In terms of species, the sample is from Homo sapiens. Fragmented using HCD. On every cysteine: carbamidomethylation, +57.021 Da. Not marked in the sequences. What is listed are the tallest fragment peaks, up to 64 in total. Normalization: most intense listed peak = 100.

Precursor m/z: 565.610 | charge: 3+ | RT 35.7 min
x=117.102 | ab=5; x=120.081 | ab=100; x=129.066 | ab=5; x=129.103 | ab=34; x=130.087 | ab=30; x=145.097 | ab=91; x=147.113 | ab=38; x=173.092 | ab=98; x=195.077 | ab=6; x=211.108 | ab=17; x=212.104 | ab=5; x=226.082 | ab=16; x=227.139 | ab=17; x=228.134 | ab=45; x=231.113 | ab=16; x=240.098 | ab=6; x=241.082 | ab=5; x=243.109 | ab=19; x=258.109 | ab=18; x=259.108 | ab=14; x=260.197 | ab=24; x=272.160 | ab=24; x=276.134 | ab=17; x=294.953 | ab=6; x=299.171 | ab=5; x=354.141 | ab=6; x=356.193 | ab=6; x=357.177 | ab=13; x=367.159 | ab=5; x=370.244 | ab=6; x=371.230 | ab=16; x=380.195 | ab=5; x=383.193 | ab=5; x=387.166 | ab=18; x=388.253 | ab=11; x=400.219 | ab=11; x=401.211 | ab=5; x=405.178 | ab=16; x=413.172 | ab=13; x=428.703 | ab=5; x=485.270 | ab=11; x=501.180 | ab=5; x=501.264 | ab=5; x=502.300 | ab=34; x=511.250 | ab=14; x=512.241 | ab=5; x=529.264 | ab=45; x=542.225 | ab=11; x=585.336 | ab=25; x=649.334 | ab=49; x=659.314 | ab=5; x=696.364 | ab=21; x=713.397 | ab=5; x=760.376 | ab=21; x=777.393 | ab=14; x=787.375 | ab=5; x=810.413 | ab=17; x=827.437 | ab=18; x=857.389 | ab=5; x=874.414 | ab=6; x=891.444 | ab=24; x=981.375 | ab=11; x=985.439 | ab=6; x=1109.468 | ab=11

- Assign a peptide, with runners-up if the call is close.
  TAVQEFQNQM(+15.99)NQLK, 0.99

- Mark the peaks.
  imm F 120.081; y1-H2O 129.103; y1-NH3 130.087; a2 145.097; y1 147.113; b2 173.092; internal VQ 228.134; internal QE-H2O 240.098; internal QN 243.109; internal QE 258.109; y2 260.197; b3 272.160; internal FQ 276.134; internal AVQ 299.171; internal NQL 356.193; internal VQE 357.177; y3-H2O 370.244; y3-NH3 371.230; b4-NH3 383.193; internal QEF-H2O 387.166; y3 388.253; b4 400.219; internal QEF 405.178; y4-NH3 485.270; a5 501.264; y4 502.300; b5-H2O 511.250; b5-NH3 512.241; b5 529.264; y5-CH4SO 585.336; y5 649.334; y6-CH4SO 713.397; y6 777.393; y7-CH4SO 827.437; y7-NH3 874.414; y7 891.444

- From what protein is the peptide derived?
  Torsin-1A-interacting protein 1 (TOR1AIP1, Q5JTV8), residues 363 to 376.

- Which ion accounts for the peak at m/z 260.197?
  Ion: y2. m/z: 260.197. Corresponds to the last 2 residues (LK), charge 1+.

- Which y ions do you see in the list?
  y1, y2, y3, y4, y5, y6 and y7.

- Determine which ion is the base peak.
  That peak, m/z 120.081, is imm F: the immonium ion of phenylalanine.